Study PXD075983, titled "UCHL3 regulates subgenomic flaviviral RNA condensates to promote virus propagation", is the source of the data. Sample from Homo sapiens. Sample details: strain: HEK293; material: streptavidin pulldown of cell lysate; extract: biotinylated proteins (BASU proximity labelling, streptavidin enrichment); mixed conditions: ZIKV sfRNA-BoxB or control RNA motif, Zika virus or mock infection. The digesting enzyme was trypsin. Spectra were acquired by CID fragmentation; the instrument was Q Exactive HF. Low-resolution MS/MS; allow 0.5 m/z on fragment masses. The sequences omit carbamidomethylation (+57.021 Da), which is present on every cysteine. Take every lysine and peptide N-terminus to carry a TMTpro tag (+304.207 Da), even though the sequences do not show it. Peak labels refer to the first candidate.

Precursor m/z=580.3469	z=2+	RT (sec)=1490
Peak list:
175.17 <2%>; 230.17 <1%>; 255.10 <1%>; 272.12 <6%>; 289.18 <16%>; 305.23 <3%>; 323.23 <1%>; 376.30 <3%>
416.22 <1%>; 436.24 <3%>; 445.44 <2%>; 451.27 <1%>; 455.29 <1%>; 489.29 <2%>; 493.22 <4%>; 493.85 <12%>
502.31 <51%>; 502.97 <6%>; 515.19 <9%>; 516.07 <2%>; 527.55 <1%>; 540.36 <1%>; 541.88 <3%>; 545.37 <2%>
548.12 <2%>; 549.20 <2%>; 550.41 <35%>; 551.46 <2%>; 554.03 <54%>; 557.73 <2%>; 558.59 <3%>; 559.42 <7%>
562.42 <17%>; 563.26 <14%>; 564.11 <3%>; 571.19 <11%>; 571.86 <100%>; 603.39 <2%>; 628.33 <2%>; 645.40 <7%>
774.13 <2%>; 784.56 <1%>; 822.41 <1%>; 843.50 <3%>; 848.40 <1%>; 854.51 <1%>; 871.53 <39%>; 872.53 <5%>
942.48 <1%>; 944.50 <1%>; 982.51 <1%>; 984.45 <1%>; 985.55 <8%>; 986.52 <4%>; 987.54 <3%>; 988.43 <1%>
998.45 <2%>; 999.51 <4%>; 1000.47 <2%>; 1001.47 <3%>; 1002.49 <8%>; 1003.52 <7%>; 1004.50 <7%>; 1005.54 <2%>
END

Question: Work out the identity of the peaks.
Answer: b5 at 871.53, y2 at 289.18, precursor-H2O^2+ at 571.19, y4 at 515.19, b6 at 985.55, b3 at 645.40, y2-NH3 at 272.12, b5 M+1 at 872.53, b6 M+1 at 986.52, a5 at 843.50, b1 at 376.30, b2 at 489.29, y4 M+1 at 516.07

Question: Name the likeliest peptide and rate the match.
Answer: AIRPENR (fairly high, 90%)